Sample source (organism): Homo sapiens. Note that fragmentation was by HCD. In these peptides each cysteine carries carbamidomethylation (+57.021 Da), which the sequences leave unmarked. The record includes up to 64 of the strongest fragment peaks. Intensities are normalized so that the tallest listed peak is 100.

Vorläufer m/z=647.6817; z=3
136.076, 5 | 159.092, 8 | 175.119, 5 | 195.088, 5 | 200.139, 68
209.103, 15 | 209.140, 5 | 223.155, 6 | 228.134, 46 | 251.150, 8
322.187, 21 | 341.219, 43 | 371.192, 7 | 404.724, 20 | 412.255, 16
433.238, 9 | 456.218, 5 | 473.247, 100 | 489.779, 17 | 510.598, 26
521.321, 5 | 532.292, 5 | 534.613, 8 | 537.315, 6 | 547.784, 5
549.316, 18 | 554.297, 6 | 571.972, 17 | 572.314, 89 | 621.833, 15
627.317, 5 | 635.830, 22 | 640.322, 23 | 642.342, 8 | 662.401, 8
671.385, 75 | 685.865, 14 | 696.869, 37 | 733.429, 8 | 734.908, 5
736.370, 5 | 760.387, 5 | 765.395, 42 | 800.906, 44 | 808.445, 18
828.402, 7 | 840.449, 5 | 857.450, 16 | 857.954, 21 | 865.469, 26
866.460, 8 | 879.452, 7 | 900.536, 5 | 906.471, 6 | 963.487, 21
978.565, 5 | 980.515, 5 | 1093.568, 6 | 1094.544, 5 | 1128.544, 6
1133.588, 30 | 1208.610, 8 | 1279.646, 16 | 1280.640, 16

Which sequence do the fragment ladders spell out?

For precursor m/z 647.6817 and charge 3+: neutral mass 1940.023 Da.

Start at 19.018 (water plus a proton) and follow the y series from the C-terminus:
y1 175.119: +156.101 = R
y ion 473.247: +298.128 = a gap (residues unknown)
y ion 572.314: +99.067 = V
y ion 671.385: +99.071 = V
y ion 808.445: +137.060 = H
y ion 865.469: +57.024 = G
y ion 978.565: +113.096 = L/I
y ion 1208.610: +230.045 = a gap consistent with D + D
y ion 1279.646: +71.036 = A
Going from the last y ion to the whole peptide (MH+): 661.38 = a gap (residues unknown)

From a start of one proton (1.007), the b ions read from the N-terminal end:
b2 228.134: +227.127 = perhaps A + R, or L/I + N, or Q + V (order unknown)
b3 341.219: +113.085 = L/I
b4 412.255: +71.036 = A
b5 549.316: +137.061 = H
b6 662.401: +113.085 = L/I
b7 733.429: +71.028 = A
b9 963.487: +230.058 = a gap consistent with D + D
b11 1133.588: +170.101 = perhaps A + V, or G + L/I (order unknown)

Putting the steps together: [227.127]LAHLA[230.058]LGHVV[298.128]R. This is not a full sequence. I and L are not distinguished.

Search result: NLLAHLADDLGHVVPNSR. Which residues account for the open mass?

227.127 = NL (calculated 227.127)
230.058 = DD (calculated 230.054)
298.128 = PNS (calculated 298.128)
Its calculated mass is 1940.023 Da, and the precursor gives 1940.023.

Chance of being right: 0.99
Fragment annotation:
y(4) 473.25
y(5) 572.31
y(6) 671.39
a(2) 200.14
b(2) 228.13
y(15) 2+ 800.91
b(3) 341.22
y(14) 2+ 765.40
y(13) 2+ 696.87
b(11) 1133.59
y(8) 865.47
y(12) 2+ 640.32
b(12) 2+ 635.83
y(16) 2+ 13C 857.95
b(9) 963.49
internal LAH 322.19
y(7) 2+ 404.72
y(7) 808.45
b(5) 549.32
y(9) 2+ 489.78
y(16) 3+ 571.97
y(12) 13C 1280.64
y(12) 1279.65
b(4) 412.26
y(16) 2+ 857.45
internal AH 209.10
y(8) 2+ 433.24
y(11) 1208.61
b(7) 733.43
internal HL 251.15
b(6) 662.40
y(5)-H2O 554.30
internal HL-CO 223.16
y(10) 1093.57
a(5) 521.32
y(4)-NH3 456.22
y(1) 175.12
b(16) 2+ 840.45
b(5)-NH3 532.29
internal GH 195.09
y(9) 978.57
b(12)-NH3 2+ 627.32
b(14) 2+ 734.91